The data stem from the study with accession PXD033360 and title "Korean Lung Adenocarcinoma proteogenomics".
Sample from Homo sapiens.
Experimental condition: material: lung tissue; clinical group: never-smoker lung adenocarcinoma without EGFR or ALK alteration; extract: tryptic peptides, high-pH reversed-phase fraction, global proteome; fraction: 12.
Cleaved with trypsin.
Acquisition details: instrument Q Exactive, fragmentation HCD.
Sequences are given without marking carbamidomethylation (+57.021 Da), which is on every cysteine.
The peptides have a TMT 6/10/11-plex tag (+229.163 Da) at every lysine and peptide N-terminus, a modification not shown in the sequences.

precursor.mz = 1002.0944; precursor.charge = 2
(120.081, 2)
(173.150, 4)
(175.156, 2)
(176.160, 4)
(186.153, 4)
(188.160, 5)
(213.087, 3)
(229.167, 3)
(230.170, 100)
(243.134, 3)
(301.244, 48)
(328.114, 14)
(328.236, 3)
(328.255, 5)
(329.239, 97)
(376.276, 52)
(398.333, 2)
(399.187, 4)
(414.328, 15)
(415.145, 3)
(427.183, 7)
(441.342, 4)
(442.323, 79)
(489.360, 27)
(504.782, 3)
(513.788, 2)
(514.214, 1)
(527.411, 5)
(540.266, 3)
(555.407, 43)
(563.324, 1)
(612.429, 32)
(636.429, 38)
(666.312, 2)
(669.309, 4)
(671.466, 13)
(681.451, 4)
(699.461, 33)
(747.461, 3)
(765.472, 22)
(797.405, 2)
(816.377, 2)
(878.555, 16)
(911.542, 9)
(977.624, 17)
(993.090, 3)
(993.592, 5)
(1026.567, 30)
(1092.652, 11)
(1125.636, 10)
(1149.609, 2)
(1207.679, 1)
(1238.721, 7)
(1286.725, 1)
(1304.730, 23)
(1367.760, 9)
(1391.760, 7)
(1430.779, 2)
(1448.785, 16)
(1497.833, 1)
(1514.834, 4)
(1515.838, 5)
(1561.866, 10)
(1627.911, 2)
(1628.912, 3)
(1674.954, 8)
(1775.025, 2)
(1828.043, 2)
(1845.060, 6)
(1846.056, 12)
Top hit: VILGSPDDVLEFLK (confident, 99%)
PTMs: only the fixed ones | Mass error: -0.7 ppm | From protein: Fructose-1,6-bisphosphatase 1 (FBP1, P09467) | Species: Homo sapiens | Residues whose order the peaks leave open: none
Labelled peaks: 376.276 (y_1); 489.360 (y_2); 636.429 (y_3); 765.472 (y_4); 878.555 (y_5); 977.624 (y_6); 1092.652 (y_7); 1207.679 (y_8); 1304.730 (y_9); 1391.760 (y_10); 1448.785 (y_11); 1561.866 (y_12); 1674.954 (y_13); 329.239 (b_1); 442.323 (b_2); 555.407 (b_3); 612.429 (b_4); 699.461 (b_5); 911.542 (b_7); 1026.567 (b_8); 1125.636 (b_9); 1238.721 (b_10); 1367.760 (b_11); 1514.834 (b_12); 1627.911 (b_13); 747.461 (y_4-H2O); 1286.725 (y_9-H2O); 1430.779 (y_11-H2O); 681.451 (b_5-H2O); 301.244 (a_1); 414.328 (a_2); 527.411 (a_3); 671.466 (a_5); 993.090 (precursor-H2O++); 213.087 (int PD); 243.134 (int LE); 328.114 (int PDD); 415.145 (int SPDD); 427.183 (int PDDV); 540.266 (int PDDVL); 669.309 (int PDDVLE); 120.081 (imm. F); 230.170 (whole tag); 993.592 (precursor-H2O++ iso1); 1515.838 (b_12 iso1); 1628.912 (b_13 iso1)